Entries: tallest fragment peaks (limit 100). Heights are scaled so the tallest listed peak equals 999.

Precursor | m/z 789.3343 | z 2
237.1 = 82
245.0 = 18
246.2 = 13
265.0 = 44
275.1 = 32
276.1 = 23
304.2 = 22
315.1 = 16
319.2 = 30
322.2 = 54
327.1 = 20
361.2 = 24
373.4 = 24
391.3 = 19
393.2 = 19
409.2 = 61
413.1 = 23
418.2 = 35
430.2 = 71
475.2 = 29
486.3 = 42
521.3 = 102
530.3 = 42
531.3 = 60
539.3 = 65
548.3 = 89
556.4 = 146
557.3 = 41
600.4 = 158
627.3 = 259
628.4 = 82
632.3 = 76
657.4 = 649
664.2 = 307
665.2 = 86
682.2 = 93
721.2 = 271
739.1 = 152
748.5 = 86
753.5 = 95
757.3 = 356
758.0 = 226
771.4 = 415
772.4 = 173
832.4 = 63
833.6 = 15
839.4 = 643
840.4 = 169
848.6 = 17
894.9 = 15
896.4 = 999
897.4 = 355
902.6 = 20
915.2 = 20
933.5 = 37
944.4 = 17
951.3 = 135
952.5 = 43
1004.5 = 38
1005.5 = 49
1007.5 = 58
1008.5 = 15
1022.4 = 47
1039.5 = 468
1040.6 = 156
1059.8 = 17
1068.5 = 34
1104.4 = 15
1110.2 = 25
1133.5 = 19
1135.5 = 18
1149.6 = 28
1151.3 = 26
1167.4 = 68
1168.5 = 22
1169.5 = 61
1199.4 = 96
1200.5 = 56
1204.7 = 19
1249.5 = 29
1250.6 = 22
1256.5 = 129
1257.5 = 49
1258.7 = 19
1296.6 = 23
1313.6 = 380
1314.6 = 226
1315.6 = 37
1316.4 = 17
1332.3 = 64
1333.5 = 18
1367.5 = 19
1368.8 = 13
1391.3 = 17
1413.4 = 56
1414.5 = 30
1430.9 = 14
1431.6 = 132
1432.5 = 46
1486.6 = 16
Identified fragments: [(237.1, "a2"), (265.0, "b2"), (304.2, "b3-18"), (322.2, "b3"), (361.2, "b4-18"), (409.2, "y3"), (521.3, "b5-18"), (556.4, "y4"), (557.3, "y4 isotope"), (600.4, "y10^2"), (627.3, "y5"), (628.4, "y5 isotope"), (657.4, "y12^2"), (664.2, "b6-18"), (665.2, "b6-18 isotope"), (682.2, "b6"), (721.2, "b7-18"), (739.1, "b7 or y13^2"), (839.4, "y7"), (840.4, "y7 isotope"), (896.4, "y8"), (897.4, "y8 isotope"), (951.3, "b9"), (952.5, "b9 isotope"), (1004.5, "b10-18"), (1039.5, "y9"), (1040.6, "y9 isotope"), (1151.3, "b11-18"), (1169.5, "b11"), (1199.4, "y10"), (1200.5, "y10 isotope"), (1256.5, "y11"), (1257.5, "y11 isotope"), (1296.6, "y12-17"), (1313.6, "y12"), (1314.6, "y12 isotope"), (1332.3, "b12"), (1333.5, "b12 isotope"), (1413.4, "b13-18"), (1414.5, "b13-18 isotope"), (1431.6, "b13"), (1432.5, "b13 isotope")]
Best hit: TYGGC[+57.0215]E[+14.0157]GPDAM[+15.9949]YVK 0.90
Chemical formula: C67H100N16O24S2
Calculated mass: 1576.6538 Da
Bonds covered: 11 of 13
Protein: Elongin-C (ELOC, Q15369)
Protein's organism: Homo sapiens

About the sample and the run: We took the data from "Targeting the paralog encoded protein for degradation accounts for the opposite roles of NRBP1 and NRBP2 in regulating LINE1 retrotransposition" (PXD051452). The sample was prepared from Homo sapiens. The sample: strain: MCF-7; material: cells; extract: immunoprecipitate, in-gel trypsin digest. Proteins were digested with trypsin. Fragment m/z values are accurate only to about 0.5.